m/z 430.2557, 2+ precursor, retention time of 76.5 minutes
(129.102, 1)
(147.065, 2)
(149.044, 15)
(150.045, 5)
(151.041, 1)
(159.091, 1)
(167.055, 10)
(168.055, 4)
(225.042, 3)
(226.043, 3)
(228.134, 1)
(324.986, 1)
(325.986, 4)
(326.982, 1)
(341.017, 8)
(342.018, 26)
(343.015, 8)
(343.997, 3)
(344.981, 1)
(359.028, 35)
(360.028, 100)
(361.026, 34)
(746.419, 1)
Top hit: INVSWLK - fairly high
Modified residues: none
Formula: C41H66N10O10
Mass error: +0.6 ppm
Order not fixed by the main ion series: V3-K7
Identified fragments: y1-H2O+ = 129.102; imm W = 159.091; b2+ = 228.134; y6+ = 746.419

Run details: The sample was sourced from Arabidopsis thaliana. Experimental condition: genotype: PRR9:PRR9-GFP transgenic; material: seedlings; treatment: blue light 40 µmol m-2 s-1; time: 5 h blue light from ZT0 (ZT5); medium: MS medium with 3% sucrose; extract: GFP-Trap immunoprecipitation of PRR9-GFP, on-bead trypsin digest. Digestion protease: trypsin. Spectra were recorded on Orbitrap Fusion Lumos using HCD fragmentation.